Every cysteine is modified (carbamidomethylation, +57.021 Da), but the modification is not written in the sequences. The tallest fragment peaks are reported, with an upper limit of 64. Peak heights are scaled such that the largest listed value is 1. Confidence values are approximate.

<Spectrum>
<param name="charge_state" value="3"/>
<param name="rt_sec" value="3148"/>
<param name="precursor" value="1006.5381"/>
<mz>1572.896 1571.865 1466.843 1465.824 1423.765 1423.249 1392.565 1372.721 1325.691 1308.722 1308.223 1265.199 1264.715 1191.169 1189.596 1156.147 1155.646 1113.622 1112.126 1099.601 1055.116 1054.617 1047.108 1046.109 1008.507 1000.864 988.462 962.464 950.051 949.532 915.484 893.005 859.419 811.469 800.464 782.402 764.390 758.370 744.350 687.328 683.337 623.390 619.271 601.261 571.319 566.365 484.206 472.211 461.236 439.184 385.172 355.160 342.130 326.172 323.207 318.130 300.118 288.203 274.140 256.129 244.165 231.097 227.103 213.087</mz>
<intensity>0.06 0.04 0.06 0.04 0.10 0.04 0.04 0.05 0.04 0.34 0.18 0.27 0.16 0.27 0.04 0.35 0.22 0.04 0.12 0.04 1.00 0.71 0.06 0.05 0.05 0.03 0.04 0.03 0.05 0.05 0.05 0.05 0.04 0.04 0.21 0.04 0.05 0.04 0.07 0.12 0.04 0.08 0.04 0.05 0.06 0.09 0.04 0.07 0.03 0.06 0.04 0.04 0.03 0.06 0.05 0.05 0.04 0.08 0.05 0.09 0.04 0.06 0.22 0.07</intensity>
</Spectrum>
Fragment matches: y2 +IR (288.203); y5 +GPE (571.319); y7 +TK (800.464); y8 +D (915.484); y10 +AL (1099.601); y14 (1465.824); y15++ +R (811.469); y16++ +Y (893.005); y17++ +L (949.532); y19++ +PI (1054.617); y20++ +D (1112.126); y21++ +S (1155.646); y22++ +A (1191.169); y23++ +F (1264.715); y24++ +S (1308.223); y25++ +E (1372.721); y26++ +T (1423.249); b3 +TAT (274.140); y19-NH3++ (1046.109); b3-H2O (256.129); b4-H2O (385.172); b5-H2O (472.211); b6-H2O (619.271); prec-NH3+++ (1000.864); DP internal (213.087); PE internal (227.103); TE internal (231.097); SDP internal (300.118); TES internal (318.130); DPI internal (326.172); y19++ iso1 (1055.116); y21++ iso1 (1156.147); y24++ iso1 (1308.722)
Plausible peptides: {"TATESFASDPILYRPVAVALDTKGPEIR": 0.99}
Modifications: none
Calculated monoisotopic mass: 3016.5870 Da
Precursor mass error: +1.8 ppm
Intensity explained: 73%
Cleavages seen: 17 of 27
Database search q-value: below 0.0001
Source protein: Pyruvate kinase PKM (PKM, P14618)
Protein's organism: Homo sapiens
Observed mass: 3016.592 Da
Residues the ladder does not order: T1-A2, P10-I11, P15-V18, A19-L20, T22-K23, G24-E26, I27-R28

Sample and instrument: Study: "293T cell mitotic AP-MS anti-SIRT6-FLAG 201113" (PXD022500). organism=Homo sapiens. Recorded for this sample: strain: HEK293T; material: cells; treatment: paclitaxel (mitotic arrest); time: mitosis; medium: DMEM with 10% fetal bovine serum; extract: anti-FLAG immunoprecipitation, in-gel digest. Enzymatic digestion was performed using trypsin. Measured on Q Exactive HF (HCD).